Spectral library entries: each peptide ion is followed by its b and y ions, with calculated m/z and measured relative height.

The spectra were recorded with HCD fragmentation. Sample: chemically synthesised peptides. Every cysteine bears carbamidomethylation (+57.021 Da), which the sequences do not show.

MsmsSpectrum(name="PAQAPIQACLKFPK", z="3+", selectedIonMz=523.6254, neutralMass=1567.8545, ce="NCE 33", mz_array=[147.113, 169.097, 244.166, 297.156, 368.193, 391.234, 396.725, 432.244, 496.273, 519.329, 552.815, 578.330, 601.342, 636.860, 700.890, 706.388, 777.425, 792.444, 863.481, 991.539, 1104.623, 1201.676, 1272.713], intensity_array=[482, 457, 582, 548, 1000, 325, 68, 136, 163, 162, 100, 414, 791, 395, 113, 109, 44, 267, 591, 336, 101, 267, 42], annotation=["y1", "b2", "y2", "b3", "b4", "y3", "y6²⁺", "y7²⁺", "y8²⁺", "y4", "y9²⁺", "b6", "y10²⁺", "y11²⁺", "y12²⁺", "b7", "b8", "y6", "y7", "y8", "y9", "y10", "y11"])

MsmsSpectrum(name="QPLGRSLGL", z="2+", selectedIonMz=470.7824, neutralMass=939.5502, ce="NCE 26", mz_array=[132.102, 189.123, 226.119, 302.207, 339.203, 358.227, 389.239, 405.235, 406.753, 545.341, 602.362, 715.446, 812.499], intensity_array=[523, 1000, 18, 41, 30, 237, 26, 224, 157, 84, 996, 803, 49], annotation=["y1", "y2", "b2", "y3", "b3", "y7²⁺", "y4", "b8²⁺", "y8²⁺", "y5", "y6", "y7", "y8"])

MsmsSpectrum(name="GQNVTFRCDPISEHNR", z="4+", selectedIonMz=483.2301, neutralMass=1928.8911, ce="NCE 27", mz_array=[175.119, 186.087, 213.614, 278.135, 284.816, 289.162, 300.130, 321.651, 378.193, 399.199, 426.221, 426.720, 428.535, 477.558, 511.241, 539.740, 544.263, 547.919, 555.263, 564.249, 582.278, 585.934, 588.267, 642.295, 642.299, 715.833, 755.379, 766.357, 815.891, 821.376, 852.432, 878.397], intensity_array=[41, 479, 94, 8, 7, 58, 83, 160, 26, 28, 158, 722, 39, 151, 560, 9, 293, 68, 135, 15, 654, 42, 8, 1000, 1000, 152, 73, 984, 49, 56, 118, 11], annotation=["y1", "b2", "y3²⁺", "y4²⁺", "y7³⁺", "y2", "b3", "y5²⁺", "y6²⁺", "b4", "y3", "y7²⁺", "y10³⁺", "y11³⁺", "y12³⁺", "b9²⁺", "y13³⁺", "b14³⁺", "y4", "y9²⁺", "y14³⁺", "b15³⁺", "b10²⁺", "y5", "y10²⁺", "y11²⁺", "y6", "y12²⁺", "y13²⁺", "b14²⁺", "y7", "b15²⁺"])

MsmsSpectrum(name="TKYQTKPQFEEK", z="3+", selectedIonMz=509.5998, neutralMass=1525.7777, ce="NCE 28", mz_array=[147.113, 230.150, 276.155, 389.193, 393.213, 503.764, 552.266, 567.793, 626.322, 649.325, 690.843, 777.378, 1006.520], intensity_array=[89, 232, 87, 78, 41, 44, 34, 61, 67, 1000, 64, 168, 55], annotation=["y1", "b2", "y2", "y6²⁺", "b3", "y8²⁺", "y4", "y9²⁺", "b10²⁺", "y10²⁺", "b11²⁺", "y6", "y8"])

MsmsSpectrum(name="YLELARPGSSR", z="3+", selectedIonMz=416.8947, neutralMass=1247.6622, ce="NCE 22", mz_array=[136.073, 175.119, 252.132, 262.151, 277.155, 330.183, 365.701, 373.713, 406.197, 406.204, 422.240, 422.243, 486.765, 503.257, 519.281, 543.307], intensity_array=[184, 5, 3, 1, 104, 9, 61, 5, 23, 23, 157, 157, 1000, 24, 4, 255], annotation=["imm(Y)", "y1", "y5²⁺", "y2", "b2", "y6²⁺", "y7²⁺", "b6²⁺", "b3", "y4", "b7²⁺", "y8²⁺", "y9²⁺", "y5", "b4", "y10²⁺"])

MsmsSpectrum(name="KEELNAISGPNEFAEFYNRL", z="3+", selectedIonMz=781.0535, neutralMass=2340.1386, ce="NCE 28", mz_array=[132.102, 258.145, 288.203, 307.661, 343.179, 356.692, 387.187, 399.721, 402.246, 443.237, 500.271, 520.275, 530.267, 565.309, 577.296, 614.314, 641.817, 685.352, 700.336, 712.378, 715.352, 728.846, 750.870, 772.362, 798.436, 815.391, 828.904, 841.420, 885.468, 912.457, 942.489, 1039.542, 1042.508, 1059.526, 1153.585, 1188.568, 1282.627, 1302.611], intensity_array=[37, 26, 79, 9, 32, 41, 48, 17, 305, 26, 103, 15, 38, 670, 60, 85, 500, 362, 217, 860, 89, 100, 64, 106, 585, 36, 24, 854, 228, 1000, 210, 14, 27, 375, 76, 91, 124, 38], annotation=["y1", "b2", "y2", "b5²⁺", "b6²⁺", "y5²⁺", "b3", "b7²⁺", "y3", "b8²⁺", "b4", "b10²⁺", "y8²⁺", "y4", "b11²⁺", "b5", "b12²⁺", "b6", "y11²⁺", "y5", "b13²⁺", "y12²⁺", "b14²⁺", "y13²⁺", "b7", "b15²⁺", "y14²⁺", "y6", "b8", "y7", "b9", "b10", "y18²⁺", "y8", "b11", "y9", "b12", "y10"])

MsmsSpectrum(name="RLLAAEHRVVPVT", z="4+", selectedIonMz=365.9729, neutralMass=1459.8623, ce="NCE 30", mz_array=[110.071, 120.066, 270.192, 316.523, 349.545, 382.568, 383.277, 396.230, 414.919, 415.255, 454.314, 474.280, 523.815, 525.351, 573.349, 654.393], intensity_array=[80, 573, 172, 358, 324, 275, 127, 21, 117, 45, 102, 536, 525, 84, 1000, 98], annotation=["imm(H)", "y1", "b2", "b8³⁺", "b9³⁺", "b10³⁺", "b3", "b7²⁺", "b11³⁺", "y4", "b4", "b8²⁺", "b9²⁺", "b5", "b10²⁺", "b6"])

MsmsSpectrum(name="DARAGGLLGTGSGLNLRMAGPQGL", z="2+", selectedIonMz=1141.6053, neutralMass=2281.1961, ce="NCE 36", mz_array=[132.102, 187.071, 317.182, 343.172, 414.235, 471.256, 528.253, 542.293, 613.828, 613.837, 641.337, 673.334, 754.421, 805.442, 811.442, 829.435, 870.962, 906.481, 906.493, 912.490, 934.992, 935.004, 942.519, 969.511, 970.523, 1047.547, 1048.573, 1056.543, 1056.562, 1076.058, 1084.092, 1113.565, 1169.646, 1226.649, 1226.667, 1313.699, 1340.692, 1370.721, 1453.776, 1528.790], intensity_array=[13, 26, 17, 88, 103, 79, 13, 19, 7, 7, 39, 21, 47, 96, 13, 35, 27, 37, 37, 19, 38, 38, 29, 13, 8, 21, 30, 51, 51, 45, 1000, 27, 9, 49, 49, 12, 19, 38, 9, 21], annotation=["y1", "b2", "y3", "b3", "y4", "y5", "b6", "y6", "b14²⁺", "y12²⁺", "b7", "y7", "b8", "b17²⁺", "b9", "y8", "b18²⁺", "b19²⁺", "y19²⁺", "b10", "b20²⁺", "y20²⁺", "y9", "b11", "y21²⁺", "b22²⁺", "y22²⁺", "b12", "y10", "b23²⁺", "y23²⁺", "b13", "y11", "b14", "y12", "y13", "b15", "y14", "b16", "y16"])

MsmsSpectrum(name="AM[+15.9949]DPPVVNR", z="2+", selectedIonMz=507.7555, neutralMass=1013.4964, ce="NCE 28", mz_array=[175.119, 219.080, 289.162, 292.679, 334.107, 341.206, 388.230, 398.719, 431.159, 472.237, 487.299, 528.212, 584.352, 627.281, 681.404, 726.349, 796.431], intensity_array=[11, 182, 33, 23, 245, 397, 59, 20, 12, 34, 17, 3, 179, 14, 1000, 10, 379], annotation=["y1", "b2", "y2", "y5²⁺", "b3", "y6²⁺", "y3", "y7²⁺", "b4", "y8²⁺", "y4", "b5", "y5", "b6", "y6", "b7", "y7"])